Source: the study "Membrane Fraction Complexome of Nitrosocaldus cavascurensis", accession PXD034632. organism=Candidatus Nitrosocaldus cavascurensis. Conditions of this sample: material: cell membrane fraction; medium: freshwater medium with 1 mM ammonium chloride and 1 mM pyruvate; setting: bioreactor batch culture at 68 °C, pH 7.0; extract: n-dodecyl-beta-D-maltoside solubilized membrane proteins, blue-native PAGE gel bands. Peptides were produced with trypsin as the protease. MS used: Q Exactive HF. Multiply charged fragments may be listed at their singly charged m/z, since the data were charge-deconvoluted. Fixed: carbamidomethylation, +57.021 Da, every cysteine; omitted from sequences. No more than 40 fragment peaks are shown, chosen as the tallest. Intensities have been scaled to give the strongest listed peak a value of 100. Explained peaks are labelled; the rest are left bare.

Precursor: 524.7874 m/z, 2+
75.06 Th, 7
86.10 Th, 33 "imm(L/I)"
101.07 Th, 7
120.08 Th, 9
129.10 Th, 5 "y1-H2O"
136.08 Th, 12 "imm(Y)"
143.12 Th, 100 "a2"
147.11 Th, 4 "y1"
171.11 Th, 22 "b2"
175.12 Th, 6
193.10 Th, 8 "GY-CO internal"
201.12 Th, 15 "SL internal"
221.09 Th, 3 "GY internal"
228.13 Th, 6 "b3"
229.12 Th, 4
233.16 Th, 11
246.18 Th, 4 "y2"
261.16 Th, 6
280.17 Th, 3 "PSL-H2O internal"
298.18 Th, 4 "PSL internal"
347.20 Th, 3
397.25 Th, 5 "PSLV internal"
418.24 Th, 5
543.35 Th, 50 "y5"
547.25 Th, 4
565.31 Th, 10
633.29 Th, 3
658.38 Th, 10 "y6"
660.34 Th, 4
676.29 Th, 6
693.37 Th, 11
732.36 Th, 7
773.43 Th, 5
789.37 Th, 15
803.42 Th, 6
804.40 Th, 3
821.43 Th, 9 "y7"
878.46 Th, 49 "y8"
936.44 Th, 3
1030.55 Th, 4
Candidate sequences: {"GIGYDPSLVK": "99%"}
PTMs: none; Chemical formula: C48H77N11O15; Theoretical neutral mass: 1047.5601 Da; Mass error: +0.2 ppm; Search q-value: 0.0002; Source protein: Putative subtilase family protein (NCAV_0189, A0A2K5AP55); Organism: Candidatus Nitrosocaldus; Residues whose order the peaks leave open: G1-I2, P6-L8